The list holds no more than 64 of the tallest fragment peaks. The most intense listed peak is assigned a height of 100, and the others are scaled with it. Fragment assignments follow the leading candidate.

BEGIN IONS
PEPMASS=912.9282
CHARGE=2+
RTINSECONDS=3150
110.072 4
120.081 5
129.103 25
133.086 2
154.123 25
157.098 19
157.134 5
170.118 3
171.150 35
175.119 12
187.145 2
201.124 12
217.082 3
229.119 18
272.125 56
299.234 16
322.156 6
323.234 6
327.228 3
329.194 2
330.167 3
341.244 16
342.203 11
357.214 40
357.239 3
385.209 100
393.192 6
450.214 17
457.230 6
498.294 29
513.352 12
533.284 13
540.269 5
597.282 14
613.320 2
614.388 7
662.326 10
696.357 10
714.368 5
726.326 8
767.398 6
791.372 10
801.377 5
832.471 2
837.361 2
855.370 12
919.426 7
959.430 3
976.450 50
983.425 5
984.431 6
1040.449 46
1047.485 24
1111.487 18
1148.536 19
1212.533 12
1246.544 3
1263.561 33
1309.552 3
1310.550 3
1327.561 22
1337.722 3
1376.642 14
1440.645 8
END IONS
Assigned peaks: {"y1 +R": 175.119, "y2 +M[Oxidation]": 322.156, "y3 +A": 393.192, "y4 +G": 450.214, "y5 +F": 597.282, "y6 +E": 726.326, "y7 +E": 855.370, "y8 +Q": 983.425, "y9 +G": 1040.449, "y10 +A": 1111.487, "y11 +T": 1212.533, "y12 +D": 1327.561, "y13 +L": 1440.645, "b1 +[Carbamyl]-L": 157.098, "b2 +D": 272.125, "b3 +I": 385.209, "b4 +L": 498.294, "b5 +D": 613.320, "b6 +T": 714.368, "y3-CH4SO": 329.194, "y5-CH4SO": 533.284, "y6-CH4SO": 662.326, "y7-CH4SO": 791.372, "y7-H2O": 837.361, "y8-CH4SO": 919.426, "y9-CH4SO": 976.450, "y10-CH4SO": 1047.485, "y11-CH4SO": 1148.536, "y12-CH4SO": 1263.561, "y12-H2O": 1309.552, "y13-CH4SO": 1376.642, "b6-H2O": 696.357, "b7-H2O": 767.398, "a1": 129.103, "a3": 357.214, "internal DI-CO": 201.124, "internal DT": 217.082, "internal DI": 229.119, "internal LDT": 330.167, "internal DIL": 342.203, "internal DILD": 457.230, "imm F": 120.081, "y8 isotope": 984.431, "y12-H2O isotope": 1310.550}
Candidate peptides:
* [Carbamyl]-LDILDTAGQEEFGAM[Oxidation]R, probability 0.90
Mods: carbamylation on the N-terminus and oxidation on M15
Chemical formula: C76H121N21O29S
Calculated monoisotopic mass: 1823.8360 Da
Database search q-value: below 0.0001
Neutral mass: 1823.842 Da

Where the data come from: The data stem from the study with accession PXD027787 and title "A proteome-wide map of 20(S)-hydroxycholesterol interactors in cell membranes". Organism of origin: Mus musculus. A biotinylated, photoreactive chemoproteomics probe mimicking the osteogenic oxysterol 20(S)-hydroxycholesterol was used to map its protein interactors in membranes of living mouse fibroblasts. Probe pulldowns with competition by 20(S)-hydroxycholesterol and related sterols were quantified by TMT multiplexing or label-free analysis. Sample details: strain: NIH3T3; material: cell lysate; extract: biotinylated 20(S)-hydroxycholesterol probe pulldown. Protease for the digest: trypsin. The spectra were recorded with HCD fragmentation.